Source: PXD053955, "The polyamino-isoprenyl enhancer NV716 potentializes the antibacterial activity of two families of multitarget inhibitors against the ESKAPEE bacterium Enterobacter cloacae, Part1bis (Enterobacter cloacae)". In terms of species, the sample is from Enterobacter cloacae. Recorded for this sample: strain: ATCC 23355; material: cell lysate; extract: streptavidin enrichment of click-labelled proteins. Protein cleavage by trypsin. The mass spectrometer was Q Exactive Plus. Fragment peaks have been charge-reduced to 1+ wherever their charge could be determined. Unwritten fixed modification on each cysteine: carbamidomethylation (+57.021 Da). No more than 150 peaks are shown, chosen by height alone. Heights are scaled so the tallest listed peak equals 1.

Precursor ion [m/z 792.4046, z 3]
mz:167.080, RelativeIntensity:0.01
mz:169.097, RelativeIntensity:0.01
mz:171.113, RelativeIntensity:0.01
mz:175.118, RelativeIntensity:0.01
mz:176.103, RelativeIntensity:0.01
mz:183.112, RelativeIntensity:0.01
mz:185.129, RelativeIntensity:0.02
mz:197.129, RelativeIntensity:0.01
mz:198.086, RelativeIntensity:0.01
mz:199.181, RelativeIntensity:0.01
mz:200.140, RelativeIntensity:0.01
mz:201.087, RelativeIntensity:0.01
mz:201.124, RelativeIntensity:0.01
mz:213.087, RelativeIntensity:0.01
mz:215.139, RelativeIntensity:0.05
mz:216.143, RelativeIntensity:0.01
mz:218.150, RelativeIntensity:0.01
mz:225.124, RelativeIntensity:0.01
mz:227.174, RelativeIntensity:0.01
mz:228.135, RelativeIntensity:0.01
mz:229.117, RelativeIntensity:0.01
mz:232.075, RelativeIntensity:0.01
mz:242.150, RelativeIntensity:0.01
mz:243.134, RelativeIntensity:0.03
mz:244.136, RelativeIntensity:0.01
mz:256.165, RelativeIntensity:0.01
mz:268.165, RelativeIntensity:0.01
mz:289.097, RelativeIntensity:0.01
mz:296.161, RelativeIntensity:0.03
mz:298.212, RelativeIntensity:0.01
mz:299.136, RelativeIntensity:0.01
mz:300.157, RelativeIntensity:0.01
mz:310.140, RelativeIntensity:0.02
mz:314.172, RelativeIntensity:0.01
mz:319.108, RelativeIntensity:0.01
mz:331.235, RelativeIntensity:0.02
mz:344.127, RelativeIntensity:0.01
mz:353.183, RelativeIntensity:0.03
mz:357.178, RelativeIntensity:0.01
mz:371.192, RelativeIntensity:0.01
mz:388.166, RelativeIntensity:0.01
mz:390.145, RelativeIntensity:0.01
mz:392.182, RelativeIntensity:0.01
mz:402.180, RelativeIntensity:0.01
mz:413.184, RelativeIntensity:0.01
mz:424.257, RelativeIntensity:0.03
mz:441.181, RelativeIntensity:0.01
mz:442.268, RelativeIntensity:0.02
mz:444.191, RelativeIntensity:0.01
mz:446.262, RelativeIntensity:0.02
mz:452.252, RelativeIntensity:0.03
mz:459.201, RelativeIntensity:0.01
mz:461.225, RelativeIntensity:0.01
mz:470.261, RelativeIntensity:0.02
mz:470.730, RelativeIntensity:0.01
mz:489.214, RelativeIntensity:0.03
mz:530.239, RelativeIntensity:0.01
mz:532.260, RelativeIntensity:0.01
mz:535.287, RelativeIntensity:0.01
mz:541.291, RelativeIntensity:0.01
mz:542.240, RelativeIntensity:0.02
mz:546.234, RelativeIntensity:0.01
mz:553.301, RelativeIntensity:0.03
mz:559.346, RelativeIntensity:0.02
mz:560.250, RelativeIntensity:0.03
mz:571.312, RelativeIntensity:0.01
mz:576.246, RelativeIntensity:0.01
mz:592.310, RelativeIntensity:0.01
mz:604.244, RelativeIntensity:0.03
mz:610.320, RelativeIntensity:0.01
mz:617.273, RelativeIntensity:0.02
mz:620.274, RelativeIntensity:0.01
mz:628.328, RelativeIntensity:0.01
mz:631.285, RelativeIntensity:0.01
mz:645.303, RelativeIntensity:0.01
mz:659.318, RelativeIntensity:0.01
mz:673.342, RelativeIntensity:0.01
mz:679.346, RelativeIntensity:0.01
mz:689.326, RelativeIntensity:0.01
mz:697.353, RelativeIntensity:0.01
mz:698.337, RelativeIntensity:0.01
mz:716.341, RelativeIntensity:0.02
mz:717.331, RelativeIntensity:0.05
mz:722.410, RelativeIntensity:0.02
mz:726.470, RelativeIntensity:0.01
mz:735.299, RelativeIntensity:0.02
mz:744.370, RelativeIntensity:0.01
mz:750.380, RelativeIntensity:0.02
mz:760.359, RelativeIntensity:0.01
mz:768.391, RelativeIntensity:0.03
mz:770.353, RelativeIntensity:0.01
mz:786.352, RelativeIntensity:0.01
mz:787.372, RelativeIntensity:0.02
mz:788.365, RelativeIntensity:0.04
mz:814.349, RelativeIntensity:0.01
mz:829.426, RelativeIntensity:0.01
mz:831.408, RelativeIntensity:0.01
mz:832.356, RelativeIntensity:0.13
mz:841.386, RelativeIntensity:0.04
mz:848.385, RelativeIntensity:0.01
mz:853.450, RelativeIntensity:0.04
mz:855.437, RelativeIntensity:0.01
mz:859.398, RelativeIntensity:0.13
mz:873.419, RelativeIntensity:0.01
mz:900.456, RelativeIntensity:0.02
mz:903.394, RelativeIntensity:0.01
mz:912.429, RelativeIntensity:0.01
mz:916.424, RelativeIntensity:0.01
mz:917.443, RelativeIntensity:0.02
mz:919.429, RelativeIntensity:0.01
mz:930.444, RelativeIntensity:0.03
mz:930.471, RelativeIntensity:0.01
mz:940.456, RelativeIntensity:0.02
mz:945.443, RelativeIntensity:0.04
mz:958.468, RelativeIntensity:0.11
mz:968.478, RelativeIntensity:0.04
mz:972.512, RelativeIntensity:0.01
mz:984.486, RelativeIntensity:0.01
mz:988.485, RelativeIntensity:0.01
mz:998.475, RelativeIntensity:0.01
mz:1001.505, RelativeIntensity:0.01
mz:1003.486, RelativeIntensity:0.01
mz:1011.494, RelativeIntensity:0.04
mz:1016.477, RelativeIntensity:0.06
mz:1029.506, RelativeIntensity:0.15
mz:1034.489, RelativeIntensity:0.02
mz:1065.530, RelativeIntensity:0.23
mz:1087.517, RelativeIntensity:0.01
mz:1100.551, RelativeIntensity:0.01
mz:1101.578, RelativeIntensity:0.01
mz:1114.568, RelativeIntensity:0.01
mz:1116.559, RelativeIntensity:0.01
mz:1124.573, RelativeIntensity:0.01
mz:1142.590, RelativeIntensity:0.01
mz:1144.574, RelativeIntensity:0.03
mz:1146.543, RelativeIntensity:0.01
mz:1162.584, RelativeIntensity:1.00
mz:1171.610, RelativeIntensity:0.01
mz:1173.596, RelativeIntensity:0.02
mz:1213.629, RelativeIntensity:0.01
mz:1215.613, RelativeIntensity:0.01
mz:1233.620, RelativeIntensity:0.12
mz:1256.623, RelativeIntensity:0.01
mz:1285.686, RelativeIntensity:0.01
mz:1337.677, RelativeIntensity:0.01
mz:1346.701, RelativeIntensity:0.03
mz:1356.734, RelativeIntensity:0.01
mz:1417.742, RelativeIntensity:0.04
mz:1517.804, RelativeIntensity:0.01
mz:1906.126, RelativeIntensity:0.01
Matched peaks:
y2: 218.150
y3: 331.235
y4: 446.262
y5: 559.346
y6: 722.410
y7: 853.450
y8: 968.478
y9: 1065.530
y10: 1162.584
y11: 1233.620
y12: 1346.701
y13: 1417.742
b2: 243.134
b3: 314.172
b4: 371.192
b5: 470.261
b6: 571.312
b7: 628.328
b8: 788.365
b9: 859.398
b10: 958.468
b11: 1029.506
b12: 1142.590
b13: 1213.629
y2-H2O: 200.140
y2-NH3: 201.124
y10-H2O: 1144.574
y11-H2O: 1215.613
y22-H2O++: 1114.568
b2-H2O: 225.124
b3-H2O: 296.161
b4-H2O: 353.183
b5-H2O: 452.252
b6-H2O: 553.301
b7-H2O: 610.320
b8-H2O: 770.353
b9-H2O: 841.386
b10-H2O: 940.456
b11-H2O: 1011.494
b12-H2O: 1124.573
a2: 215.139
a5: 442.268
a9: 831.408
a10: 930.471
a11: 1001.505
internal-AP: 169.097
internal-AV: 171.113
internal-LA: 185.129
internal-PD: 213.087
internal-AGV: 228.135
internal-LD: 229.117
internal-CA: 232.075
internal-LAG: 242.150
internal-AIA: 256.165
internal-GCA: 289.097
internal-DLA: 300.157
internal-PPD: 310.140
internal-TGC: 319.108
internal-PDM: 344.127
internal-GCAV: 388.166
internal-TGCA: 390.145
internal-YLD: 392.182
internal-CAVA: 402.180
internal-PPDM: 441.181
internal-PPDMY: 604.244
internal-PDMYL: 620.274
internal-PPDMYL: 717.331
internal-PDMYLD: 735.299
a2 iso1: 216.143
b2 iso1: 244.136
Candidates, best first: {"ELAGVTGCAVAIAPPDMYLDLAK": 0.99}
PTMs: only the fixed ones
Chemical formula: C105H171N25O33S2
Calculated mass: 2374.1913 Da
Mass error: +0.3 ppm
Protein's organism: Enterobacter cloacae
Measured neutral mass: 2374.192 Da
Residues the ladder does not order: E1-L2, A22-K23